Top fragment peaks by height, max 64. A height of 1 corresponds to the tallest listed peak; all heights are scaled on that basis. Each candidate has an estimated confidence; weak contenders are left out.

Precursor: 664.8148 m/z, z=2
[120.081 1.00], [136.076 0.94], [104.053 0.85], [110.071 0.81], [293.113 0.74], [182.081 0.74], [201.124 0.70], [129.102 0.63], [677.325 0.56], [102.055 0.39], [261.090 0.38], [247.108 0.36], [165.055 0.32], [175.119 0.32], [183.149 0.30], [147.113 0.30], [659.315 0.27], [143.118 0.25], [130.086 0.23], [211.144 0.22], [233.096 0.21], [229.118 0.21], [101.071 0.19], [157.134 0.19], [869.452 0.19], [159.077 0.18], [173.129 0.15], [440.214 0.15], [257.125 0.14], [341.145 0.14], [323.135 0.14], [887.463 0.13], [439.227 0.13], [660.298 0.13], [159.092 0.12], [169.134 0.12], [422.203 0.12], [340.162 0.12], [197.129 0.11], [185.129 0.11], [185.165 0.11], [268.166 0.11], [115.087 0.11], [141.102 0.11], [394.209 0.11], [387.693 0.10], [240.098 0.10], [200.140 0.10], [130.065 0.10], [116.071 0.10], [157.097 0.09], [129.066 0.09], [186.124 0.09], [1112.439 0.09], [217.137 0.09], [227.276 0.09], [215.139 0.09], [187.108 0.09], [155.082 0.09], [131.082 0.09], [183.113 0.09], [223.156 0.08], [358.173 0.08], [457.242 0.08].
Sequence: QQTVYGPLMEY - very strong
PTMs: none
Monoisotopic mass: 1327.6118 Da
Error: +2.4 ppm
Neutral mass: 1327.615 Da
Stretches of unproven order: Y5-G6, P7-L8, M9-E10
Assignments: 136.076 Y immonium; 104.053 M immonium; 293.113 y2-18; 182.081 y1; 677.325 b6; 102.055 E immonium; 659.315 b6-18; 101.071 a1; 869.452 b8-18; 440.214 b4-17; 257.125 b2; 341.145 b3-17; 887.463 b8; 439.227 b4-18; 660.298 b6-17; 340.162 b3-18; 268.166 int(GPL); 240.098 b2-17; 358.173 b3; 457.242 b4

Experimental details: The protein sample was treated with trypsin for digestion. Fragmentation by HCD.